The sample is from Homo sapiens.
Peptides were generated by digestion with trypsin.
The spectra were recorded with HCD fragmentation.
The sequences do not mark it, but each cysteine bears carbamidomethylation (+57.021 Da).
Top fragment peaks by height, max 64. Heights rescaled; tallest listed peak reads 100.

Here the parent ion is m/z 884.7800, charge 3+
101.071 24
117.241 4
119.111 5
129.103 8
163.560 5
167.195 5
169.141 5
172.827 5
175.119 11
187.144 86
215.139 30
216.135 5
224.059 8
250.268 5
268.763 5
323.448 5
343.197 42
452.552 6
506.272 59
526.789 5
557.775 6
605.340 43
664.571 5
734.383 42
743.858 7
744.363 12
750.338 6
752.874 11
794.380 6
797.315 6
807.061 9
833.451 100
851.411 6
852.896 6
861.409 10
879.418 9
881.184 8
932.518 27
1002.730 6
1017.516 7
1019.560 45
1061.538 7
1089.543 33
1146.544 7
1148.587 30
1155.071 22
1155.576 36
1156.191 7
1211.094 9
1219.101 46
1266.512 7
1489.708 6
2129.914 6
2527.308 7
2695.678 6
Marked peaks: 833.451: y7, 187.144: a2, 506.272: y4, 1219.101: y22^2, 1019.560: y9, 605.340: y5, 343.197: b3, 734.383: y6, 1155.576: y21^2 iso1, 1089.543: y20^2, 1148.587: b10, 215.139: b2, 932.518: y8, 101.071: immonium Q, 1155.071: y21^2, 744.363: b14-18^2 iso1, 175.119: y1, 1017.516: y18^2, 743.858: b14-18^2, 851.411: b16-18^2
Best match: TIQMGSFRINPDGSQSVVEVPYAR with an M+1 precursor, probability 90%
Mods: none; Molecular formula: C115H183N33O37S; Theoretical neutral mass: 2650.3173 Da; Share of listed intensity explained: 76%; Cleavages seen: 12 of 23; Protein match: Protein canopy homolog 2 (CNPY2, Q9Y2B0); Location: 50-73; Species: Homo sapiens; Neutral mass: 2651.318 Da (M+1 peak); Residues the ladder does not order: T1-I2, G5-S6, F7-N10, P11-Q15, P21-A23